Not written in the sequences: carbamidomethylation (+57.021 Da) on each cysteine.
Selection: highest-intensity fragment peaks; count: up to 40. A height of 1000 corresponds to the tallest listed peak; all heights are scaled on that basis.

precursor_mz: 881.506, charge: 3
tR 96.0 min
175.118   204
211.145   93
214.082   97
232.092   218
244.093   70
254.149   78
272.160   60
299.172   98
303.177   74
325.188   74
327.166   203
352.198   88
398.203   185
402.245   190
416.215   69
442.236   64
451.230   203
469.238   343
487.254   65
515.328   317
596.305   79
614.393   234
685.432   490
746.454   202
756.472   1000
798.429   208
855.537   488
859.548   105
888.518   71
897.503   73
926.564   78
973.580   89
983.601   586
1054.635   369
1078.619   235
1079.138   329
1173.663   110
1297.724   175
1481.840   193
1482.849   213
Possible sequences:
- SGSLAAPLLTHLAINEAGAVAAVLVQR (99%)
Modified residues: none; Chemical formula: C117H200N34O35; Calculated mass: 2641.4915 Da; Matched intensity: 84%; Cleavages seen: 16 of 26; Measured neutral mass: 2641.496 Da; Order not fixed by the main ion series: S1-S3, L4-A5, P7-L12, A13-I14, N15-E16
Labelled peaks: {"y1": 175.118, "internal-PL": 211.145, "b3-H2O": 214.082, "b3": 232.092, "internal-NE": 244.093, "internal-SLA-H2O": 254.149, "internal-SLA": 272.160, "internal-AIN": 299.172, "y2": 303.177, "b4-H2O": 327.166, "internal-LTH": 352.198, "b5-H2O": 398.203, "y3": 402.245, "b5": 416.215, "b6-H2O": 469.238, "b6": 487.254, "y4": 515.328, "y5": 614.393, "y6": 685.432, "y7": 756.472, "y8": 855.537, "y9": 926.564, "y10": 983.601, "y11": 1054.635, "y21²⁺": 1078.619, "y21²⁺ iso1": 1079.138, "y13": 1297.724, "y15": 1481.840, "y15 iso1": 1482.849}

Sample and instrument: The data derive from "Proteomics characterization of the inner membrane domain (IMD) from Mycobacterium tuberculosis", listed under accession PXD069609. The sample analysed here came from Mycobacterium tuberculosis TBR27. Sample conditions: material: inner membrane domain fraction; medium: Middlebrook 7H9 with OADC. Proteolysis: trypsin. Mass spectrometer: Q Exactive.